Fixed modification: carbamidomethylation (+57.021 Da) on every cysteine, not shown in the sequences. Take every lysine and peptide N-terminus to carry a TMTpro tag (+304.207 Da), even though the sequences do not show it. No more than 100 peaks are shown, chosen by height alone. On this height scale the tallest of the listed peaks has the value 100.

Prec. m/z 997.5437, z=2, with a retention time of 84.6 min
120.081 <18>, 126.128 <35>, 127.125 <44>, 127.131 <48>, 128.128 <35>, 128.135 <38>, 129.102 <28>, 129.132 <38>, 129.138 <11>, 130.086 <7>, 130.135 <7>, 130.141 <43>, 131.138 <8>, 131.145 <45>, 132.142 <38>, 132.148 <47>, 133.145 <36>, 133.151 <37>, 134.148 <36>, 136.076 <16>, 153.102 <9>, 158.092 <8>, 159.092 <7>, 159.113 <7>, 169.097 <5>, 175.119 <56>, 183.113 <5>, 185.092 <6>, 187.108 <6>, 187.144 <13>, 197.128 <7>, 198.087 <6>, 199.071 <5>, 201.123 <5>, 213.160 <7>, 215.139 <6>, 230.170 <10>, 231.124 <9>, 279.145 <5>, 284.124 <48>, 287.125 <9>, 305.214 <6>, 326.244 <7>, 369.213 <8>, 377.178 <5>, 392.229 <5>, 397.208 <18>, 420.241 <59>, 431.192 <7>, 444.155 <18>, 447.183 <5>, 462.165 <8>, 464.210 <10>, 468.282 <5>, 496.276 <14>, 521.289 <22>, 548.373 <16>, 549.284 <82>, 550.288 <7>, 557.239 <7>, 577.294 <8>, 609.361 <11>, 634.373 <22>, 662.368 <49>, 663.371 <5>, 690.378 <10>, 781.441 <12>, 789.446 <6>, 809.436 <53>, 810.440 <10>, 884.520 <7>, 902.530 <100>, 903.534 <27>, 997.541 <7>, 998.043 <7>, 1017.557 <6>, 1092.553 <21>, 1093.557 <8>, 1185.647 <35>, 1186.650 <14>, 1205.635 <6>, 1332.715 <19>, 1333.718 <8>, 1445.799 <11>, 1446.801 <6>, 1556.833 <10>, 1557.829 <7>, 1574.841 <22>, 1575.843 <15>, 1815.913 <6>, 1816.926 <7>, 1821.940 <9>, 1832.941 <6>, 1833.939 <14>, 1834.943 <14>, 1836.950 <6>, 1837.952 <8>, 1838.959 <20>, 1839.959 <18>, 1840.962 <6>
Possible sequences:
1. DEIFPADLVLLSSDR [high, 99%]
Mass error: +1.8 ppm; Explained intensity: 81%; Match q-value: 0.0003; From protein: Phospholipid-transporting ATPase (Atp11b, A0A8I6ATU1); Residues: 167-181; Taxon: Rattus norvegicus; Stretches of unproven order: P5-A6, S13-D14
Assigned peaks: y8 = 902.530, b2 = 549.284, b1 = 420.241, y1 = 175.119, b4 = 809.436, b3 = 662.368, int. PAD = 284.124, reporter = 127.131, reporter = 132.148, reporter = 131.145, reporter = 127.125, reporter = 130.141, reporter = 132.142, reporter = 129.132, reporter = 128.135, reporter = 133.151, reporter = 134.148, reporter = 133.145, reporter = 126.128, reporter = 128.128, y11 = 1185.647, y8 isotope = 903.534, a3 = 634.373, y14 = 1574.841, a2 = 521.289, b7 = 1092.553, y12 = 1332.715, Imm-F = 120.081, int. PADL = 397.208, y14 isotope = 1575.843, y11 isotope = 1186.650, int. PADLV = 496.276, a4 = 781.441, y13 = 1445.799, reporter = 129.138, int. PADLVL = 609.361, b4 isotope = 810.440, y4 = 464.210, y14-H2O = 1556.833, y6 = 690.378, b7 isotope = 1093.557, reporter = 131.138, y1-NH3 = 158.092, y5 = 577.294, y12 isotope = 1333.718, prec²⁺ isotope = 998.043, y8-H2O = 884.520, int. FPAD = 431.192, prec²⁺ = 997.541, b2 isotope = 550.288, y14-H2O isotope = 1557.829, int. LV = 213.160, reporter = 130.135, int. LVL = 326.244, y7 = 789.446, b8 = 1205.635, y9 = 1017.557, cleaved tag = 305.214, y13 isotope = 1446.801, b3 isotope = 663.371, int. PA = 169.097, y3 = 377.178, y4-NH3 = 447.183, int. LS-H2O = 183.113, int. LS = 201.123

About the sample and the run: The sample material stems from Rattus norvegicus. Sample details: material: whole brain. Protease used: trypsin. Fragmentation: HCD; instrument: Orbitrap Fusion.